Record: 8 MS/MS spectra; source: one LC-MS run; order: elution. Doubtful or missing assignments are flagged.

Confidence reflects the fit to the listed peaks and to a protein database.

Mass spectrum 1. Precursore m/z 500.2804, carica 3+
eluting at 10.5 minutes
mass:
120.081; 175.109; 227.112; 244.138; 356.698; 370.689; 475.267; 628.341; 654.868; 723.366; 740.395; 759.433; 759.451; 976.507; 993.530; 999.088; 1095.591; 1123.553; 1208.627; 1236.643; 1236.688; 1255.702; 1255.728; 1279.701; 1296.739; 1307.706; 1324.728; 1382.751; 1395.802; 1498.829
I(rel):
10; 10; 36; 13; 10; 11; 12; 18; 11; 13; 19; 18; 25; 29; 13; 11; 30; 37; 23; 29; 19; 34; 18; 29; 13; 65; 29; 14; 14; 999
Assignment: SRPGRGEPRFIAVG [0.90]
Elemental formula: C65H107N23O18; Theoretical neutral mass: 1497.8164 Da; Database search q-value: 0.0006; Organism: Homo sapiens
Identified fragments:
| m/z | ion |
|---|---|
| 120.081 | imm(F) |
| 175.109 | y2 |
| 227.112 | b2-17 |
| 244.138 | b2 |
| 370.689 | b7^2+ |
| 628.341 | y12^2+ |
| 723.366 | b7-17 |
| 759.451 | y7 |
| 976.507 | b9-17 |
| 993.530 | b9 |
| 1236.643 | b11-17 |
| 1255.702 | y12 |
| 1307.706 | b12-17 |
| 1324.728 | b12 |
| 1498.829 | prec |

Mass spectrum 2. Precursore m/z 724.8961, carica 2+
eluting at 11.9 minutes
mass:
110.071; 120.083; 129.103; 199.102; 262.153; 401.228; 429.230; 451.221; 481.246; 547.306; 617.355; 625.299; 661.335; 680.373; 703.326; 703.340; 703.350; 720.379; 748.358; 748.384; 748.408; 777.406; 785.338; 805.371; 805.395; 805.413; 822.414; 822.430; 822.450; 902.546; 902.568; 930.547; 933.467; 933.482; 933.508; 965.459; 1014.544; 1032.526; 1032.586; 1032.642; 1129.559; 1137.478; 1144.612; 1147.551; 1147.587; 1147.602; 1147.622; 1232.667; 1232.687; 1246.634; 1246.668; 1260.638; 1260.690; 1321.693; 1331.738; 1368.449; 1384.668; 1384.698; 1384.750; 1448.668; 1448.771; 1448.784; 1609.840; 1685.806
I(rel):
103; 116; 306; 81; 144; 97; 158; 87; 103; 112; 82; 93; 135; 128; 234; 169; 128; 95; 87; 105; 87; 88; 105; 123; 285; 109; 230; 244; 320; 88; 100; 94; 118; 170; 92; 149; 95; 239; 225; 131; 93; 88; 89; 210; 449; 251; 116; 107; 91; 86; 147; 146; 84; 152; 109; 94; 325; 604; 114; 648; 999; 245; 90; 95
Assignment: TRAAFNSGKVDIVA [0.99]
Elemental formula: C63H105N19O20; Theoretical neutral mass: 1447.7783 Da; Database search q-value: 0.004; Organism: Homo sapiens
Identified fragments:
| m/z | ion |
|---|---|
| 120.083 | imm(F) |
| 547.306 | b5 |
| 661.335 | b6 |
| 680.373 | b13^2+ |
| 720.379 | a7 |
| 748.384 | b7 |
| 777.406 | a8 |
| 805.395 | b8 |
| 933.482 | b9 |
| 1014.544 | b10-18 |
| 1032.526 | y10-17 |
| 1129.559 | b11-18 |
| 1147.587 | b11 |
| 1260.690 | b12 |
| 1448.784 | prec |

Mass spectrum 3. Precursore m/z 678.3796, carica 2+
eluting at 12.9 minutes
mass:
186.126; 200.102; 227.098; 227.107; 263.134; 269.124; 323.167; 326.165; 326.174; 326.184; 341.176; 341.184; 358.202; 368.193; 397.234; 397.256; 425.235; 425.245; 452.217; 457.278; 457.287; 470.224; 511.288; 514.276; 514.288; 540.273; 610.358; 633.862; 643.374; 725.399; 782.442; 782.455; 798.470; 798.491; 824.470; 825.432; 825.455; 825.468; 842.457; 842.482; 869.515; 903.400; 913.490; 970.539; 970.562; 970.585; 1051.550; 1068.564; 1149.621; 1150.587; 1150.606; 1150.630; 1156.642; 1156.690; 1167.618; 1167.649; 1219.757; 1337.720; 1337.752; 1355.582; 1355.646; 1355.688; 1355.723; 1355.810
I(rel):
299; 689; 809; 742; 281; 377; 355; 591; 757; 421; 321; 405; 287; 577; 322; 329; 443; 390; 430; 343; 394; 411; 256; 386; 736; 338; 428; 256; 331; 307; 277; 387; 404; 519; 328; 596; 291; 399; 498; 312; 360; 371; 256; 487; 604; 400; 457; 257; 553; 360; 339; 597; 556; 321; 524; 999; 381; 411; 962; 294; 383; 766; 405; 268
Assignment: QASVTAGKVPEVVA [0.99]
Elemental formula: C59H102N16O20; Theoretical neutral mass: 1354.7456 Da; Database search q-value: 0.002; Organism: Homo sapiens
Identified fragments:
| m/z | ion |
|---|---|
| 200.102 | b2 |
| 269.124 | b3-18 |
| 326.174 | internal-VPE |
| 368.193 | b4-18 |
| 470.224 | b5-17 |
| 514.288 | y5 |
| 540.273 | b6-18 |
| 633.862 | b13^2+ |
| 725.399 | b8-18 |
| 798.470 | y8 |
| 824.470 | b9-18 |
| 825.455 | b9-17 |
| 842.482 | b9 |
| 869.515 | y9 |
| 970.562 | y10 |
| 1051.550 | b11-17 |
| 1068.564 | b11 |
| 1149.621 | b12-18 |
| 1150.606 | b12-17 |
| 1150.630 | b12-18 13C |
| 1156.642 | y12 |
| 1167.649 | b12 |

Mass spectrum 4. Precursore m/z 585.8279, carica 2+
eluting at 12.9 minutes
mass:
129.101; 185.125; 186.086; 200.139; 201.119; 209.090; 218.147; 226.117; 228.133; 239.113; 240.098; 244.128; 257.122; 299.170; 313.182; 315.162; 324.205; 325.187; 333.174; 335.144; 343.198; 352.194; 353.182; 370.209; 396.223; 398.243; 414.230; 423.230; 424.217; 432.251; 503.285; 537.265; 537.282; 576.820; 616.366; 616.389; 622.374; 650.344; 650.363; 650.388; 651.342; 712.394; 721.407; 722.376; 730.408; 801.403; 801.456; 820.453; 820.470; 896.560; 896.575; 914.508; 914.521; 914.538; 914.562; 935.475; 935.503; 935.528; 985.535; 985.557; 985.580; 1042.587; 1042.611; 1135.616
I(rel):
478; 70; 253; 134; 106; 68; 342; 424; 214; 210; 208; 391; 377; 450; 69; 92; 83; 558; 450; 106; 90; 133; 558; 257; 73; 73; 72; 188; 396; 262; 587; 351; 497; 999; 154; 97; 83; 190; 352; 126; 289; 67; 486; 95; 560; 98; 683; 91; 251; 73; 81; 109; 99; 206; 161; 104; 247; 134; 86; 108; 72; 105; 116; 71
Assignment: QGALANIAVDKA [0.99]
Elemental formula: C50H87N15O17; Theoretical neutral mass: 1169.6404 Da; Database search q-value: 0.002; Organism: Homo sapiens
Identified fragments:
| m/z | ion |
|---|---|
| 186.086 | b2 |
| 200.139 | y2-18 |
| 218.147 | y2 |
| 228.133 | internal-NI |
| 239.113 | b3-18 |
| 240.098 | b3-17 |
| 244.128 | internal-DK |
| 257.122 | b3 |
| 299.170 | internal-LAN |
| 315.162 | y3-18 |
| 333.174 | y3 |
| 343.198 | internal-VDK |
| 352.194 | b4-18 |
| 353.182 | b4-17 |
| 370.209 | b4 |
| 414.230 | y4-18 |
| 423.230 | b5-18 |
| 424.217 | b5-17 |
| 432.251 | y4 |
| 503.285 | y5 |
| 537.282 | b6-18 |
| 576.820 | prec-18^2+ |
| 616.366 | y6 |
| 650.363 | b7-18 |
| 651.342 | b7-17 |
| 712.394 | y7-18 |
| 721.407 | b8-18 |
| 722.376 | b8-17 |
| 730.408 | y7 |
| 801.456 | y8 |
| 820.470 | b9-18 |
| 914.538 | y9 |
| 935.503 | b10-18 |
| 985.557 | y10 |
| 1042.587 | y11 |

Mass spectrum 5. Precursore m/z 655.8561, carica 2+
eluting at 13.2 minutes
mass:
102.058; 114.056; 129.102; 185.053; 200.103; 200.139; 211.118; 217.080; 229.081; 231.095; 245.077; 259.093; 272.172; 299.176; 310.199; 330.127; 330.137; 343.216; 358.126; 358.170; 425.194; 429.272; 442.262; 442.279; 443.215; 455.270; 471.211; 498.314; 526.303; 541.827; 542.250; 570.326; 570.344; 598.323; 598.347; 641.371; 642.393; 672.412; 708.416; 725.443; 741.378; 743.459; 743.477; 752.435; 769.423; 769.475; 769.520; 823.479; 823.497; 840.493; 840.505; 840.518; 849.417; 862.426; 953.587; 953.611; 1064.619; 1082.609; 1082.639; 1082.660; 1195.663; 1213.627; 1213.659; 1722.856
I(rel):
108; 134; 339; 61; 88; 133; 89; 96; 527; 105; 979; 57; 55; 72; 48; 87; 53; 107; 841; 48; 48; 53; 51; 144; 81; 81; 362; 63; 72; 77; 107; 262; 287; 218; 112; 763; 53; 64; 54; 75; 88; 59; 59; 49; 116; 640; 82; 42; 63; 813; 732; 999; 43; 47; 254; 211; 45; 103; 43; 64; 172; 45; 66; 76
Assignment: [Acetyl]-ADEIAKAQVARP [0.99]
Elemental formula: C56H95N17O19; Theoretical neutral mass: 1309.6990 Da; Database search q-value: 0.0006; Organism: Homo sapiens
Identified fragments:
| m/z | ion |
|---|---|
| 114.056 | b1 |
| 200.103 | internal-AQ |
| 200.139 | internal-AK |
| 229.081 | b2 |
| 245.077 | internal-DE |
| 272.172 | y2 |
| 330.127 | a3 |
| 358.126 | b3 |
| 442.279 | y4 |
| 443.215 | a4 |
| 471.211 | b4 |
| 541.827 | y10^2+ |
| 542.250 | b5 |
| 570.344 | y5 |
| 598.323 | b11^2+ |
| 641.371 | y6 |
| 741.378 | b7 |
| 752.435 | y7-17 |
| 769.475 | y7 |
| 823.479 | y8-17 |
| 840.505 | y8 |
| 953.587 | y9 |
| 1064.619 | y10-18 |
| 1082.639 | y10 |
| 1195.663 | b11 |

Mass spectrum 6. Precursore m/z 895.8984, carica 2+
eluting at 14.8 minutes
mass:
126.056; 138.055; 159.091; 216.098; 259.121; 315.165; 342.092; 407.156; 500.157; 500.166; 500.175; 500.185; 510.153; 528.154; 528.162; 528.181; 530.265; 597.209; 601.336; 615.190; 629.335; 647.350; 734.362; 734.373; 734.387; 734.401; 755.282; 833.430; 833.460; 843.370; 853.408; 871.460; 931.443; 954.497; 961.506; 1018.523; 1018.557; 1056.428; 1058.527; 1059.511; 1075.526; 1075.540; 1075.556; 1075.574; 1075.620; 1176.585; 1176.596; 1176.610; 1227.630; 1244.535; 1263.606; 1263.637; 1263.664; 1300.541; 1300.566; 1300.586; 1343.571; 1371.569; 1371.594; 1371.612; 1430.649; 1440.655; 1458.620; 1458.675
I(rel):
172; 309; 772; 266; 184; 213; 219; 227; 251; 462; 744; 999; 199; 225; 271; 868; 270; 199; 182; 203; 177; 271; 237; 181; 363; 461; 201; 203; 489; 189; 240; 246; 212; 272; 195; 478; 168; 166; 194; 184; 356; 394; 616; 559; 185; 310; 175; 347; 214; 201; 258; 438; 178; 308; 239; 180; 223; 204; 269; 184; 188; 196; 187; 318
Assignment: [Gln->pyro-Glu]-QDDWSTGGQVSRASQVS [0.99]
Elemental formula: C73H111N23O30; Theoretical neutral mass: 1789.7867 Da; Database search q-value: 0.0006; Organism: Homo sapiens
Identified fragments:
| m/z | ion |
|---|---|
| 159.091 | imm(W) |
| 216.098 | internal-TGG |
| 315.165 | y3-18 |
| 342.092 | b3 |
| 500.175 | a4 |
| 510.153 | b4-18 |
| 528.181 | b4 |
| 629.335 | y6-18 |
| 647.350 | y6 |
| 734.373 | y7 |
| 833.460 | y8 |
| 843.370 | b16^2+ |
| 961.506 | y9 |
| 1018.523 | y10 |
| 1058.527 | y11-17 |
| 1075.556 | y11 |
| 1176.596 | y12 |
| 1263.637 | y13 |
| 1300.566 | b12 |
| 1371.594 | b13 |
| 1458.620 | b14 |

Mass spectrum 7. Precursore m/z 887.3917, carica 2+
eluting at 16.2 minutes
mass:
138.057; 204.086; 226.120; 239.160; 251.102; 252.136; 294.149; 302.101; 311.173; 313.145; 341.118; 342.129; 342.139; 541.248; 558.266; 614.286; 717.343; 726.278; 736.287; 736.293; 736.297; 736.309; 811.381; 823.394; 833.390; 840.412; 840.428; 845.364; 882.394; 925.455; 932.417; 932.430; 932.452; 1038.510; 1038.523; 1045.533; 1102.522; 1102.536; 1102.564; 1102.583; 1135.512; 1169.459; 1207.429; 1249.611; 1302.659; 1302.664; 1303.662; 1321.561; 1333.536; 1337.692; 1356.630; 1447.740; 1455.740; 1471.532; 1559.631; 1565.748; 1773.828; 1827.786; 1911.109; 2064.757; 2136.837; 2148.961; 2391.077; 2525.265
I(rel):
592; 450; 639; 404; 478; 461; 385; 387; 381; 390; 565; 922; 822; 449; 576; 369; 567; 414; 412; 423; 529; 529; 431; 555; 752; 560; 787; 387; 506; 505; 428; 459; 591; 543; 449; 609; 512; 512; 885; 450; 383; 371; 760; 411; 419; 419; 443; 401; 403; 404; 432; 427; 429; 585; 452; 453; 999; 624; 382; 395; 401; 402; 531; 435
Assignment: NPVDENGAKIPDEFDN [0.60] / something else [0.40]
Identified fragments:
| m/z | ion |
|---|---|
| 294.149 | b3-17 |
| 311.173 | b3 |
| 736.287 | y6 |
| 925.455 | b9 |
| 1038.523 | b10 |

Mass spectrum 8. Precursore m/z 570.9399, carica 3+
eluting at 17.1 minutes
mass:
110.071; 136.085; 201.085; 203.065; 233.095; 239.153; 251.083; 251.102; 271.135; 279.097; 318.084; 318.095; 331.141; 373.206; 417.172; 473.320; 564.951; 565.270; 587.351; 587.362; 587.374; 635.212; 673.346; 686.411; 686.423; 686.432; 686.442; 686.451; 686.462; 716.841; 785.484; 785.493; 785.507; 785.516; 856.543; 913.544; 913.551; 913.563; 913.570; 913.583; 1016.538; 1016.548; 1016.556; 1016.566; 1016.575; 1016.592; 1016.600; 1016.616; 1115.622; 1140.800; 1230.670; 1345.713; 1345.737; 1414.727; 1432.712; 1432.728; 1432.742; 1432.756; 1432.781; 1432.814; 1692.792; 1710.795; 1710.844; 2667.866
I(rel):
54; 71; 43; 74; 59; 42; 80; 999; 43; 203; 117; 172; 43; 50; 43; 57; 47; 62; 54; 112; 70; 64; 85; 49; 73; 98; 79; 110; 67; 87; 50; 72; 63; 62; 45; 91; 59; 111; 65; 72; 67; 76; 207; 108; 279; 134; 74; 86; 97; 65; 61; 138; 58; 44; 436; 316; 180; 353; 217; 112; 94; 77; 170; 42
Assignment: DYSDDVCGAVVNVRAK [0.99]
Elemental formula: C71H115N21O26S; Theoretical neutral mass: 1709.8043 Da; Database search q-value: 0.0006; Organism: Homo sapiens
Identified fragments:
| m/z | ion |
|---|---|
| 251.102 | a2 |
| 279.097 | b2 |
| 318.095 | internal-SDD |
| 331.141 | internal-VCGA |
| 473.320 | y4 |
| 565.270 | prec-17^3+ |
| 587.362 | y5 |
| 673.346 | y13^2+ |
| 686.432 | y6 |
| 785.493 | y7 |
| 856.543 | y8 |
| 913.563 | y9 |
| 1016.566 | y10 |
| 1115.622 | y11 |
| 1230.670 | y12 |
| 1345.713 | y13 |
| 1414.727 | y14-18 |
| 1432.728 | y14 |

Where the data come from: The sample derives from Homo sapiens. Conditions of this sample: run type: fraction series; strain: IHW09090; material: HLA-homozygous B lymphoblastoid cells; medium: RPMI with 15% fetal bovine serum and sodium pyruvate; extract: HLA-DQ-bound peptides (SPVL3 antibody affinity eluate); fraction: RP-HPLC fraction 19. The samples were not digested with a protease. Instrument of acquisition: TripleTOF 5600.